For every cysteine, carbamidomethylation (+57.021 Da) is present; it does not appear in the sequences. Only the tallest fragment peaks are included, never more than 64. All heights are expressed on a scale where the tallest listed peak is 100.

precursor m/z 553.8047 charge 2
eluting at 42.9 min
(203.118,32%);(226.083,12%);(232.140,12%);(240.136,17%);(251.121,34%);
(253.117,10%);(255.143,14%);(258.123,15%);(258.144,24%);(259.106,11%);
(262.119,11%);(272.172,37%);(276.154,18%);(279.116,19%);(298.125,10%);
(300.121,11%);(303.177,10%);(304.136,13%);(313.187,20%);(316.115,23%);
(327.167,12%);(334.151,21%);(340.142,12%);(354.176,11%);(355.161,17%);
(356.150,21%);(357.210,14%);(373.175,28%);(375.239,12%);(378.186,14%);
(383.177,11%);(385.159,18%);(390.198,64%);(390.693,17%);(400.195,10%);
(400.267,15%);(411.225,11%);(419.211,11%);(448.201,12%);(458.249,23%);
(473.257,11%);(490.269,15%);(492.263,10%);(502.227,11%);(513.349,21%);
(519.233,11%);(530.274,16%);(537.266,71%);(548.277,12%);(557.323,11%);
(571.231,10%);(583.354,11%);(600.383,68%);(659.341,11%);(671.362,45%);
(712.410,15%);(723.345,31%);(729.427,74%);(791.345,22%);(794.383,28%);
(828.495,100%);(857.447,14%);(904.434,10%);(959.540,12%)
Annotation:
y7	828.495
y6	729.427
y5	600.383
y2	272.172
a2	251.121
y4	513.349
b2	279.116
y3	400.267
b3	378.186
y2-NH3	255.143
y8	959.540
y5-NH3	583.354
Ranking: {"FMVESLKPR": 0.99}
Elemental formula: C50H83N13O13S | Error: -0.5 ppm | Explained intensity: 31% | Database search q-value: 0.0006 | Protein match: Coatomer subunit gamma (At4g34450, Q0WW26) | Location: 505-513 | Species: Arabidopsis thaliana | Neutral mass: 1105.595 Da | Specificity: one end was not made by the enzyme | Order taken from the database: P8-R9

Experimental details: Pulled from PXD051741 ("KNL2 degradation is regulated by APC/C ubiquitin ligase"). organism=Arabidopsis thaliana. Conditions of this sample: extract: IgG bead affinity purification, in-gel tryptic digest. Proteolytic enzyme: trypsin. Which instrument? maXis.